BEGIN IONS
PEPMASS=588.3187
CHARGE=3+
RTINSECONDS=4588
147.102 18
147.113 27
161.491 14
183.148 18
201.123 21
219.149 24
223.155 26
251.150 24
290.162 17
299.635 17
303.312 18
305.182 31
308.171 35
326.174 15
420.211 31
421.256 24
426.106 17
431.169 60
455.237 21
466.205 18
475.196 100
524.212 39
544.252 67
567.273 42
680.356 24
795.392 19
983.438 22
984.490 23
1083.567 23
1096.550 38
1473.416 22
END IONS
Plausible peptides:
* VFGLHLLSTDIFDSAK 90%
Calculated monoisotopic mass: 1761.9301 Da
Share of listed intensity explained: 40%
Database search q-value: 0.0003
Observed mass: 1761.934 Da
Labelled peaks:
m/z 147.113: y1
m/z 201.123: y2-NH3
m/z 219.149: a2
m/z 305.182: y3
m/z 308.171: int. GLH
m/z 420.211: y4
m/z 421.256: int. GLHL
m/z 455.237: int. FGLH
m/z 567.273: y5
m/z 680.356: y6
m/z 795.392: y7
m/z 1083.567: b10
m/z 1096.550: y10

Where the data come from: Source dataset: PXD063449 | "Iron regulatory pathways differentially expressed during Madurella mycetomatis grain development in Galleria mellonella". The origin of the sample is Madurella mycetomatis. The peptides come from proteins digested with trypsin. Run on Q Exactive, fragmented with HCD.